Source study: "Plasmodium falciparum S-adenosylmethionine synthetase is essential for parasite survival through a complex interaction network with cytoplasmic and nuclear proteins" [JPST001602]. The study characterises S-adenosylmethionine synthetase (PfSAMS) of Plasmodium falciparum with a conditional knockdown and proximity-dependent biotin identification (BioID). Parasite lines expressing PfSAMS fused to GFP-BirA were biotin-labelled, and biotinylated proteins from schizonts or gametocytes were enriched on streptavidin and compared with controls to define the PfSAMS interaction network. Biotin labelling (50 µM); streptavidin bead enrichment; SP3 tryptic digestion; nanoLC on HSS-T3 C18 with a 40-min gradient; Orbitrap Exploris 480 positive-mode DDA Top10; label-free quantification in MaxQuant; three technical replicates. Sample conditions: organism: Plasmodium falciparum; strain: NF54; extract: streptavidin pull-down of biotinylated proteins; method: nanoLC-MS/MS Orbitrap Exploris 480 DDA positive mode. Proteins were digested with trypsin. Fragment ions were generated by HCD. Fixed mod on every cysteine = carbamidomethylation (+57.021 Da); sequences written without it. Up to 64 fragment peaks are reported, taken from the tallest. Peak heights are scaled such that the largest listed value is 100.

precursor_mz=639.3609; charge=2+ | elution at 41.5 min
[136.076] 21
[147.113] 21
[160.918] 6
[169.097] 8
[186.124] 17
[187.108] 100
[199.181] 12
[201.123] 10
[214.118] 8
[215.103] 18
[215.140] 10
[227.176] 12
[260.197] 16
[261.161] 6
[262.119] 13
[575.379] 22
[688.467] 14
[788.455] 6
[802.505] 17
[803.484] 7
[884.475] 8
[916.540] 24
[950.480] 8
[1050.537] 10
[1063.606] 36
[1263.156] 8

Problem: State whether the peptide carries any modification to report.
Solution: None to report.

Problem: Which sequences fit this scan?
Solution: DVFNNLTTLLK
P(correct): 99%

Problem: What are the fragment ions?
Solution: a2 187.108, y9 1063.606, y8 916.540, y5 575.379, y1 147.113, b2 215.103, y7 802.505, y2 260.197, y6 688.467, internal FN 262.119, internal LL 227.176, internal LL-CO 199.181, internal LT 215.140

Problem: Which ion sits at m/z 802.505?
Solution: Identity of m/z 802.505: y7 - the last 7 residues (NLTTLLK), charge 1+.